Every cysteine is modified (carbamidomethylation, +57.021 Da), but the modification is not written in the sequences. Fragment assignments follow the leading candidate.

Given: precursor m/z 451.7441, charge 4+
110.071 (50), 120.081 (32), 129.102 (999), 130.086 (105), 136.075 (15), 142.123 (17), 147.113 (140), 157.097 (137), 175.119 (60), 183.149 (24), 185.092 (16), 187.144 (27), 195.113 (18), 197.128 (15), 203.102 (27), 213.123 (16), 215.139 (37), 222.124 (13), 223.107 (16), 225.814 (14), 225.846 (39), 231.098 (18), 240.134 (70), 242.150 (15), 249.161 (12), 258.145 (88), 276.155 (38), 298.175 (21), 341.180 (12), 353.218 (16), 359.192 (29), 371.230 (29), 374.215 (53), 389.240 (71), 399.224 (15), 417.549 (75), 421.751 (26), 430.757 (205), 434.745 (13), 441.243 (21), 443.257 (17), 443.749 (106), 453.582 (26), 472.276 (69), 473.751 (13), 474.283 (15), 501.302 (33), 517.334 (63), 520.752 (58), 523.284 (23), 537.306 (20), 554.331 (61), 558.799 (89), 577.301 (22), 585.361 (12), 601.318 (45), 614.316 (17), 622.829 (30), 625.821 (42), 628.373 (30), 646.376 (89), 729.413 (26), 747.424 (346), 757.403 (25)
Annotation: 147.113 -> y1 +K, 501.302 -> y5, 520.752 -> y10^2, 577.301 -> y11^2 +L, 625.821 -> y12^2 +P, 417.549 -> y12^3, 441.243 -> b4, 554.331 -> b5 +L, 129.102 -> y1-H2O, 130.086 -> y1-NH3, 242.150 -> y5-H2O^2, 240.134 -> b2-NH3, 120.081 -> b2-H2O^2, 537.306 -> b5-NH3, 110.071 -> immonium H
Peptide call: KQPSLPLSEDAHPSVAK (90%)
Elemental formula: C79H130N22O26
Precursor error: -3.0 ppm
Bonds covered: 6 of 16
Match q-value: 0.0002
Protein: BAG family molecular chaperone regulator 5 (BAG5, Q9UL15)
Protein's organism: Homo sapiens
Measured neutral mass: 1802.947 Da
Residues the ladder does not order: K1-S4, S8-H12, P13-A16

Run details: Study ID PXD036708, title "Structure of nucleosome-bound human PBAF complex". The specimen is from Homo sapiens. Enzyme used for proteolysis: trypsin. The mass spectrometer used was Q Exactive, with HCD as the fragmentation method.